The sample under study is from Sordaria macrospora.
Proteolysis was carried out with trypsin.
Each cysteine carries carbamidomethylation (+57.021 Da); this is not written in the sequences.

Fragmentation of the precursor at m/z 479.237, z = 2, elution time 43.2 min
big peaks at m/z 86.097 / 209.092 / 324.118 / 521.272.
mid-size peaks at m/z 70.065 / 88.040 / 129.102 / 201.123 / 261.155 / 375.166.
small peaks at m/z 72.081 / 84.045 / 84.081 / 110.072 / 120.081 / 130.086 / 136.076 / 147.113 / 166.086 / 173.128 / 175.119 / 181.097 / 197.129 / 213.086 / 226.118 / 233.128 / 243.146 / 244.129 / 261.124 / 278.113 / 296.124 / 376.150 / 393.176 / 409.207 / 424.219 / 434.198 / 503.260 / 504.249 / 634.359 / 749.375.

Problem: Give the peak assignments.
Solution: {"70.07": "imm(P)", "84.05": "a1", "84.08": "imm(K-NH3)", "86.10": "imm(L/I)", "88.04": "imm(D)", "129.10": "y1-H2O", "130.09": "y1-NH3", "136.08": "imm(Y)", "147.11": "y1", "181.10": "a2", "209.09": "b2", "213.09": "internal PD", "233.13": "internal PY-CO", "243.15": "y2-H2O", "244.13": "y2-NH3", "261.12": "internal PY", "261.16": "y2", "278.11": "internal YN", "296.12": "a3", "324.12": "b3", "375.17": "internal PYN", "424.22": "y3", "503.26": "y4-H2O", "504.25": "y4-NH3", "521.27": "y4", "634.36": "y5"}

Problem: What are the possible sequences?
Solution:
#1 (pyro)-QPDLPYNK, 99%

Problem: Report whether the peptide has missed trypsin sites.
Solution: None.

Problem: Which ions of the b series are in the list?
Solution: b2 and b3.